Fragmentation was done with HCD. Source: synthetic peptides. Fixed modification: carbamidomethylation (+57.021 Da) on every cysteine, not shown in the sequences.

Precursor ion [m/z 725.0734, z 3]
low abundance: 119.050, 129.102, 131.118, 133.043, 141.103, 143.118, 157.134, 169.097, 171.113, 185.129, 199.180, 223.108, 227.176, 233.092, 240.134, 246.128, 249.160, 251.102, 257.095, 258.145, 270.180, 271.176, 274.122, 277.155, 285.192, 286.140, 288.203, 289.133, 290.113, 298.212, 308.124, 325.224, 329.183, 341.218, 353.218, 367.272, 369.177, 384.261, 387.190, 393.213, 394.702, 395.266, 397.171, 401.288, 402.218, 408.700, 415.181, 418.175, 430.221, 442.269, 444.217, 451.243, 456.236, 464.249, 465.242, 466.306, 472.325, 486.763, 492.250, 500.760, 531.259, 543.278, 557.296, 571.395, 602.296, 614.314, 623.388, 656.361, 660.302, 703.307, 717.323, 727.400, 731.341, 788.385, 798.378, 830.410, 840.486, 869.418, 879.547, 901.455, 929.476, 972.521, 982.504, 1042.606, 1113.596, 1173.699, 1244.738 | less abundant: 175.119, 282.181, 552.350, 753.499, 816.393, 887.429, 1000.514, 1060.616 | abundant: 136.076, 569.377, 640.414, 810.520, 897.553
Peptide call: ICKEEGVLALYSGIAPALLR (0.99)
Mods: only the fixed ones
Calculated monoisotopic mass: 2172.1977 Da
Neutral mass: 2172.198 Da
Fragment annotation: y1 = 175.12, y2 = 288.20, y3 = 401.29, y4 = 472.33, y5 = 569.38, y5^2 = 285.19, y6 = 640.41, y7 = 753.50, y8 = 810.52, y9 = 897.55, y10 = 1060.62, y11 = 1173.70, y12 = 1244.74, b2 = 274.12, b3 = 402.22, b4 = 531.26, b5 = 660.30, b6 = 717.32, b7 = 816.39, b7^2 = 408.70, b8 = 929.48, b8^2 = 465.24, b9 = 1000.51, b9^2 = 500.76, b10 = 1113.60, y2-NH3 = 271.18, y3-NH3 = 384.26, y5-NH3 = 552.35, y6-NH3 = 623.39, y9-H2O = 879.55, y10-H2O = 1042.61, b7-H2O = 798.38, b8-H2O^2 = 456.24, b9-H2O = 982.50, b9-NH3^2 = 492.25, a2 = 246.13, a9 = 972.52, internal-AP-CO = 141.10, internal-GI-CO = 143.12, internal-LA-CO = 157.13, internal-AP = 169.10, internal-GI = 171.11, internal-LA = 185.13, internal-LL-CO = 199.18, internal-YS-CO = 223.11, internal-LL = 227.18, internal-YS-H2O = 233.09, internal-APA = 240.13, internal-LY-CO = 249.16, internal-YS = 251.10, internal-KE = 258.15, internal-GVL = 270.18, internal-LY = 277.16, internal-IAP = 282.18, internal-EGV = 286.14, internal-CK = 289.13, internal-YSG-H2O = 290.11, internal-LAL = 298.21, internal-YSG = 308.12, internal-SGIA = 329.18, internal-GVLA = 341.22, internal-IAPA = 353.22, internal-KEE-H2O = 369.18, internal-KEE = 387.19, internal-PALL = 395.27, internal-EEGV = 415.18, internal-CKE = 418.18, C(cam) immonium = 133.04, Y immonium = 136.08